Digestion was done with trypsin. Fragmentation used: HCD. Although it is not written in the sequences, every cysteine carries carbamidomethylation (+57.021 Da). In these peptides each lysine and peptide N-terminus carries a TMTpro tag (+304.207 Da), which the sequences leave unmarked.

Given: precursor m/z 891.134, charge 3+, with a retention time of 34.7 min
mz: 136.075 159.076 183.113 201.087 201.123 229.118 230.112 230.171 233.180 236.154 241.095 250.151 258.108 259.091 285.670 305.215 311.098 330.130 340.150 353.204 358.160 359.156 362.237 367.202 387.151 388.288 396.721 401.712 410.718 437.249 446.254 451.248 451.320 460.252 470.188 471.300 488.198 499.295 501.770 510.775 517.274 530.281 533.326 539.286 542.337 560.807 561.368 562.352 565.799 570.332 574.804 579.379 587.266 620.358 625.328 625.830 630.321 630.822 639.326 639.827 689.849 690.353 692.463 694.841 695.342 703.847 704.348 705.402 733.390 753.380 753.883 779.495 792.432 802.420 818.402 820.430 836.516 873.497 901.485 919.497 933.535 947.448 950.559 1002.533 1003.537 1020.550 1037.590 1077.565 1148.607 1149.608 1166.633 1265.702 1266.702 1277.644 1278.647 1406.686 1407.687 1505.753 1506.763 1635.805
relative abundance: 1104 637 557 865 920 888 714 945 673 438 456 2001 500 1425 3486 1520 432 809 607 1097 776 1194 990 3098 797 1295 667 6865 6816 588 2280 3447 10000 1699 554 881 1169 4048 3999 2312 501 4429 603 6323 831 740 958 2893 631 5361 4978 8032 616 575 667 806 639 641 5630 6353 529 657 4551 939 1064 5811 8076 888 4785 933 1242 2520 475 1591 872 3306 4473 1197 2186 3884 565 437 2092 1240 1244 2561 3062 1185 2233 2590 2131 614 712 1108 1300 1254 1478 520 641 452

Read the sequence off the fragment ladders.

Since the precursor at m/z 891.134 has charge 3+, its neutral mass is 2670.380 Da.

In the y series, reading runs from the C-terminus and begins at water plus a proton (19.018):
y1 451.320: +432.302 = K(+304.21)
y2 579.379: +128.059 = Q
y3 692.463: +113.084 = L/I
y4 779.495: +87.032 = S
y5 836.516: +57.021 = G
y6 950.559: +114.043 = N
y7 1037.590: +87.031 = S
y8 1166.633: +129.043 = E
y9 1265.702: +99.069 = V
Delta mass, final y ion to intact peptide (MH+): 1405.69 = a stretch that the mass alone does not identify

Reading from the N-terminal end, the b series starts at a proton (1.007):
b1 362.237: +361.230 = G with the terminal +304.21
b2 499.295: +137.058 = H
b3 570.332: +71.037 = A
b4 733.390: +163.058 = Y
b5 820.430: +87.040 = S
b6 919.497: +99.067 = V
b7 1020.550: +101.053 = T
b8 1077.565: +57.015 = G
b9 1148.607: +71.042 = A
b10 1277.644: +129.037 = E
b11 1406.686: +129.042 = E
b12 1505.753: +99.067 = V

Record: peptide GHAYSVTGAEEVESNGSLQK, matched; mass 2670.375 Da, calculated. The mass differences alone cannot distinguish L from I.

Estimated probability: 0.99
Fragment matches: immonium Y (136.075), internal TG (159.076), internal VT-H2O (183.113), internal AE (201.087), internal VT (201.123), internal EV (229.118), internal TGA (230.112), b2 2+ (250.151), internal GAE (258.108), internal EE (259.091), b3 2+ (285.670), whole tag (305.215), internal AEE (330.130), internal EEV-H2O (340.150), internal EEV (358.160), internal TGAE (359.156), b1 (362.237), b4 2+ (367.202), internal GAEE (387.151), b5-H2O 2+ (401.712), b5 2+ (410.718), b6-H2O 2+ (451.248), y1 (451.320), b6 2+ (460.252), a2 (471.300), b2 (499.295), b7-H2O 2+ (501.770), b7 2+ (510.775), b8-H2O 2+ (530.281), b8 2+ (539.286), a3 (542.337), y2-H2O (561.368), y2-NH3 (562.352), b9-H2O 2+ (565.799), b3 (570.332), b9 2+ (574.804), y2 (579.379), b10-H2O 2+ (630.321), b10-H2O 2+ isotope (630.822), b10 2+ (639.326), b10 2+ isotope (639.827), y3 (692.463), b11-H2O 2+ (694.841), b11-H2O 2+ isotope (695.342), b11 2+ (703.847), b11 2+ isotope (704.348), a4 (705.402), b4 (733.390), b12 2+ (753.380), y11-NH3 2+ (753.883), y4 (779.495), a5 (792.432), b5-H2O (802.420), b5 (820.430), y5 (836.516), b6-H2O (901.485), b6 (919.497), y6-NH3 (933.535), y6 (950.559), b7-H2O (1002.533), b7-H2O isotope (1003.537), b7 (1020.550), y7 (1037.590), b8 (1077.565), b9 (1148.607), y8-NH3 (1149.608), y8 (1166.633), y9 (1265.702), y9 isotope (1266.702), b10 (1277.644), b10 isotope (1278.647), b11 (1406.686), b11 isotope (1407.687), b12 (1505.753), y11-NH3 (1506.763)